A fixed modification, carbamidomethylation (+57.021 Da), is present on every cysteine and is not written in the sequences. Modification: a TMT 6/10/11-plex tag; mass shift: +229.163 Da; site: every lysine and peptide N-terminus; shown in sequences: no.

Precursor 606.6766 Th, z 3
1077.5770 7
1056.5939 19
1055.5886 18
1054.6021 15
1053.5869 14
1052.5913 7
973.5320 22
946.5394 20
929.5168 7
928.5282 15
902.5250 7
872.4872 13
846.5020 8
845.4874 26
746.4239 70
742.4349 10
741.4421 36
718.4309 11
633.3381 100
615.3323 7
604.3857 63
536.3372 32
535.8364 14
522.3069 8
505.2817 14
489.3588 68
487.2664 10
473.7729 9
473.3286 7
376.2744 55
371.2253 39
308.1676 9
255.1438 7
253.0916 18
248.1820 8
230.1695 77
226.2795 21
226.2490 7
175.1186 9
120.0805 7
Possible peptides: {"TSSQLVTMHDLK": "99%"}
Molecular formula: C73[13C]8H138N18[15N]2O24S | Monoisotopic mass: 1817.0123 Da | Intensity explained: 74% | Bonds covered: 9 of 11 | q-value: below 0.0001 | Source protein: General transcription factor 3C polypeptide 5 (GTF3C5, Q9Y5Q8) | Observed mass: 1817.008 Da
Assigned peaks: [(376.2744, "y1"), (489.3588, "y2"), (604.3857, "y3"), (741.4421, "y4"), (371.2253, "y4^2+"), (872.4872, "y5"), (973.5320, "y6"), (487.2664, "y6^2+"), (505.2817, "b3"), (633.3381, "b4"), (746.4239, "b5"), (845.4874, "b6"), (946.5394, "b7"), (1077.5770, "b8"), (615.3323, "b4-18"), (928.5282, "b7-18"), (929.5168, "b7-17"), (718.4309, "a5"), (253.0916, "int(HD)"), (230.1695, "cleaved tag")]

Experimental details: organism=Homo sapiens. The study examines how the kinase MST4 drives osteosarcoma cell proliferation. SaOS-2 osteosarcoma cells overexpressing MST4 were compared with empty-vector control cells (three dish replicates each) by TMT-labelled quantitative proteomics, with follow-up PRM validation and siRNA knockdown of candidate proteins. Sample details: strain: SaOS-2; material: osteosarcoma cells; tmt mix: MST4 overexpression and empty vector control, three replicates each. Protease for the digest: trypsin. These are HCD spectra acquired on Orbitrap Fusion.